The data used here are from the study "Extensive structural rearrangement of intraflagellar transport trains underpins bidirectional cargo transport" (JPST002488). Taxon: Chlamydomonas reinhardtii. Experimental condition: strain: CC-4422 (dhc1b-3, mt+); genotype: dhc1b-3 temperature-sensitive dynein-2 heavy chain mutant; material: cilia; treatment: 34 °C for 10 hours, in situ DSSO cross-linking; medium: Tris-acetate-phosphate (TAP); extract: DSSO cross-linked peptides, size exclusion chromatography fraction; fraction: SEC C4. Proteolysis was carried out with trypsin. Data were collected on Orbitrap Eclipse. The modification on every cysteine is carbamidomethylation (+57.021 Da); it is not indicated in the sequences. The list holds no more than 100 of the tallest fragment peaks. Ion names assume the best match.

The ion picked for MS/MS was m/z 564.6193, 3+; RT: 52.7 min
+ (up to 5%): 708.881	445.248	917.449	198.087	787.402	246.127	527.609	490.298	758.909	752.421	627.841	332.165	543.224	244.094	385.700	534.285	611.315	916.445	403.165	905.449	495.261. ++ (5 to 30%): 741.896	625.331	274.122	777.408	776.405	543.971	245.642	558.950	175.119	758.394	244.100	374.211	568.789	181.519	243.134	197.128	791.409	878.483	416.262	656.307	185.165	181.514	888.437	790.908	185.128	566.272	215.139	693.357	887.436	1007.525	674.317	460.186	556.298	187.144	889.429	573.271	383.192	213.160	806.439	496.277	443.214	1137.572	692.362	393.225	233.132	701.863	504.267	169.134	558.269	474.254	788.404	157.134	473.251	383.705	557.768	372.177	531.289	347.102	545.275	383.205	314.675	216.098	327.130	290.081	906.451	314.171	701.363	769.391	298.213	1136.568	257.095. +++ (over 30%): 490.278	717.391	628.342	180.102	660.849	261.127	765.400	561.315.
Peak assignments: 175.119 is y1; 393.225 is y3; 490.278 is y4; 245.642 is y4 2+; 561.315 is y5; 776.405 is y7; 905.449 is y8; 274.122 is b2; 403.165 is b3; 460.186 is b4; 573.271 is b5; 674.317 is b6; 787.402 is b7; 916.445 is b8; 473.251 is y4-NH3; 758.394 is y7-H2O; 887.436 is y8-H2O; 656.307 is b6-H2O; 769.391 is b7-H2O; 246.127 is a2; 545.275 is a5; 347.102 is internal CEG
Rank 1: LCEGLTLENTAPAFR, 0.99
PTMs: only the fixed ones
Calculated mass: 1690.8349 Da
Precursor error: +0.7 ppm
Bond coverage: 11 of 14
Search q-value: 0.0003